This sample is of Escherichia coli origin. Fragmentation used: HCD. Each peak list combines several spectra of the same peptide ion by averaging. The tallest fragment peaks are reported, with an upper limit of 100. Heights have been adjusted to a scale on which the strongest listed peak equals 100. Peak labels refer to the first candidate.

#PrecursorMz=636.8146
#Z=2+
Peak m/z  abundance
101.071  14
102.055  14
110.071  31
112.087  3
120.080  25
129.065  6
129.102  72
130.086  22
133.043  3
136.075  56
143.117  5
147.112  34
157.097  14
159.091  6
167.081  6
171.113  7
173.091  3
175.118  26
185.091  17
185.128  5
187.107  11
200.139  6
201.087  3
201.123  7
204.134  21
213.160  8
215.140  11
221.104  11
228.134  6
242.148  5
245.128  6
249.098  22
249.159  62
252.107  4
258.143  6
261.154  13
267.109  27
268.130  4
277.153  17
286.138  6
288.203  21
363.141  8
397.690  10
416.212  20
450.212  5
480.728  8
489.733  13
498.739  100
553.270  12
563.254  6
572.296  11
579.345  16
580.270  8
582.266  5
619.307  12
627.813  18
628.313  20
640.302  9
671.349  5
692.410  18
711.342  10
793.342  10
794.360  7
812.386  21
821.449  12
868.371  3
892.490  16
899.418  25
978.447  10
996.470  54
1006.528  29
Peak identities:
mz,ion
147.112,y_1 +K
204.134,y_2 +G
416.212,y_4 +PD
553.270,y_5 +H
640.302,y_6 +S
711.342,y_7 +A
812.386,y_8 +T
899.418,y_9 +S
450.212,y_9++
996.470,y_10 +P
498.739,y_10++
580.270,y_11++ +Y
277.153,b_2 +LY
129.102,y_1-H2O
130.086,y_1-NH3
187.107,y_2-NH3
397.690,y_8-H2O++
489.733,y_10-H2O++
249.159,a_2
157.097,internal PS-CO
167.081,internal PS-H2O
173.091,internal TA
185.091,internal PS
268.130,internal PST-H2O
286.138,internal PST
110.071,immonium H
136.075,immonium Y
Suggested sequence: LYPSTASHPDGK
Estimated confidence: 99%
Chemical formula: C56H85N15O19
Source protein: Fructose-1,6-bisphosphatase class 1 (fbp, P0A993)
Taxon: Escherichia coli
Residues the ladder does not order: P9-D10